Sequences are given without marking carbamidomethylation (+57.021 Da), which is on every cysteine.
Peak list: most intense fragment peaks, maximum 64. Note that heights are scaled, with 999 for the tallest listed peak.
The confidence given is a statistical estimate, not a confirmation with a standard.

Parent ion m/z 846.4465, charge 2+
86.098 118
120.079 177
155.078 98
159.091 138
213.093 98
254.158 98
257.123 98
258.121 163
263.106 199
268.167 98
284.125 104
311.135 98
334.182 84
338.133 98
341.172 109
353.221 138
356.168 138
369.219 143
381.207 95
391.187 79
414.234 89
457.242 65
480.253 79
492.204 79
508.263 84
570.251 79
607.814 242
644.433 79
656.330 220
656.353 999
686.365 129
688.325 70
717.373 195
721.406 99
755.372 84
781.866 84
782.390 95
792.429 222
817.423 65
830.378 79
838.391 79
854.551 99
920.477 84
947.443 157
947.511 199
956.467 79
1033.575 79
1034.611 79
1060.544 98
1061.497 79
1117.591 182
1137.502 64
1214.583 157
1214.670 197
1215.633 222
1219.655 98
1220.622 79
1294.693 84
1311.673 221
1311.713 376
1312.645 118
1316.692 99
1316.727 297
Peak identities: 792.429 -> y7 | 263.106 -> b2 | 120.079 -> imm F | 86.098 -> imm L/I | 721.406 -> y6 | 1316.692 -> y12 | 1219.655 -> y11 | 920.477 -> y8 | 1033.575 -> y9
Top candidate: DFLPADIQAQFAISR, 90%
Intensity explained: 13%; Cleavages seen: 7 of 14; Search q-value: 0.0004; From protein: Sorting nexin-8 (SNX8, Q9Y5X2); Location: 208-222; Species: Homo sapiens; Observed mass: 1690.878 Da; Stretches of unproven order: D1-F2, A5-D6, Q10-R15

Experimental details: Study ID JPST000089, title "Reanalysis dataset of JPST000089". Sample organism: Homo sapiens. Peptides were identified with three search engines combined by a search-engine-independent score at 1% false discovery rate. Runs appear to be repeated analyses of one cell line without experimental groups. Fibroblast protein digest analysed without prefractionation on a 2 m monolithic silica C18 capillary column, TripleTOF 5600; searched with ProteinPilot, X!Tandem and Comet against UniProt/Swiss-Prot human, 1% FDR by target-decoy. Sample conditions: strain: TIG-120; material: dermal fibroblast cells. Proteolytic enzyme: trypsin. Instrument: TripleTOF 5600.